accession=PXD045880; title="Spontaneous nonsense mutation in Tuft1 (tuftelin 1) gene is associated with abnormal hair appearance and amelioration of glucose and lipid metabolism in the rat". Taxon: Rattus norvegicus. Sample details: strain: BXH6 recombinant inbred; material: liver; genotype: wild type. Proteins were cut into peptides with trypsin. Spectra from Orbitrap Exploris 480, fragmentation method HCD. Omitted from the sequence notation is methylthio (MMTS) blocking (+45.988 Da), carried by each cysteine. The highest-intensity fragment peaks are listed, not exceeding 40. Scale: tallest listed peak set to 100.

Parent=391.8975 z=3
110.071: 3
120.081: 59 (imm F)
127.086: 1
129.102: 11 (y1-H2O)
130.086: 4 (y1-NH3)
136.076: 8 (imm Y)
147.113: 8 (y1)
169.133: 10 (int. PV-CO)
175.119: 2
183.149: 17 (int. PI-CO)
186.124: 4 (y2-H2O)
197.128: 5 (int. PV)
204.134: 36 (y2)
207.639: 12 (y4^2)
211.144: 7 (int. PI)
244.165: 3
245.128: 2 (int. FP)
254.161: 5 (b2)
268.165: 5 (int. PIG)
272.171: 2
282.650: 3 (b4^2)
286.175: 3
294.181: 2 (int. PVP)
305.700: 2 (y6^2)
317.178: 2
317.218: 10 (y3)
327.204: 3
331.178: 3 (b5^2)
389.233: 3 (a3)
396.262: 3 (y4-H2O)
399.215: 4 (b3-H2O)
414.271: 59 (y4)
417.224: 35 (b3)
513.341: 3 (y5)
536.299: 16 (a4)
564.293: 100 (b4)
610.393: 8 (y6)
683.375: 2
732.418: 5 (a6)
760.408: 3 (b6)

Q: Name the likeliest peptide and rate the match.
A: RPYFPVPIGK
Reliability: 0.99

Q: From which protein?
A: Complement factor H (Cfh, Q91YB6), residues 342 to 351 (shared; other genes: 1).

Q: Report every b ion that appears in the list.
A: b2, b3, b4, b5 and b6.

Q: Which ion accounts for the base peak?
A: The ion b4 accounts for m/z 564.293: the first 4 residues (RPYF), charge 1+.